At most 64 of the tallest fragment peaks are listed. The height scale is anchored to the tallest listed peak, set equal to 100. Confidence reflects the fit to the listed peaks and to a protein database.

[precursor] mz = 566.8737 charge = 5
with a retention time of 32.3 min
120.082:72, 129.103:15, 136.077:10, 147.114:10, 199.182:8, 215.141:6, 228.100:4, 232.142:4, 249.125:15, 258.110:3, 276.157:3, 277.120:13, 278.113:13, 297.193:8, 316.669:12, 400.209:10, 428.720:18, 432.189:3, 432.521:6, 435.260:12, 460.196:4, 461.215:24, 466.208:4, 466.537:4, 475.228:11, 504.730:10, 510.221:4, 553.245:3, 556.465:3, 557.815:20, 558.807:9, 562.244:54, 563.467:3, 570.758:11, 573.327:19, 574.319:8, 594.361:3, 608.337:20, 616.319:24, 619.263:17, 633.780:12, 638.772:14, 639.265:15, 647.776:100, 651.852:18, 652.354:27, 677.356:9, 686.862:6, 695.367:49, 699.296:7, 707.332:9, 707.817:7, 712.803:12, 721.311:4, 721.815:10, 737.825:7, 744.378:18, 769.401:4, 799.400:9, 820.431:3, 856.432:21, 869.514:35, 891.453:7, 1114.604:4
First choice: RRFGDSSDSDNGFSSTGSTPAKPTVEK (prob. 0.99)
Chemical formula: C117H184N36O46 | Calculated mass: 2829.3165 Da | Share of listed intensity explained: 65% | Cleavages seen: 14 of 26 | Taxon: Homo sapiens | Stretches of unproven order: R1-D5, S6-D8, G17-T19, P20-K22, P23-V25
Assigned peaks: 147.11 -> y1 | 276.16 -> y2 | 573.33 -> y5 | 869.51 -> y8 | 435.26 -> y8++ | 557.82 -> y11++ | 608.34 -> y12++ | 651.85 -> y13++ | 695.37 -> y14++ | 316.67 -> b5++ | 461.22 -> b8++ | 504.73 -> b9++ | 562.24 -> b10++ | 619.26 -> b11++ | 647.78 -> b12++ | 432.19 -> b12+++ | 721.31 -> b13++ | 510.22 -> b14+++ | 129.10 -> y1-H2O | 553.25 -> b10-H2O++ | 638.77 -> b12-H2O++ | 639.27 -> b12-NH3++ | 712.80 -> b13-NH3++ | 563.47 -> precursor-NH3^5 | 297.19 -> PAK internal | 594.36 -> PAKPTV internal | 120.08 -> imm(F) | 652.35 -> y13++ iso1

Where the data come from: Material from Homo sapiens was analysed. Frag. method: HCD.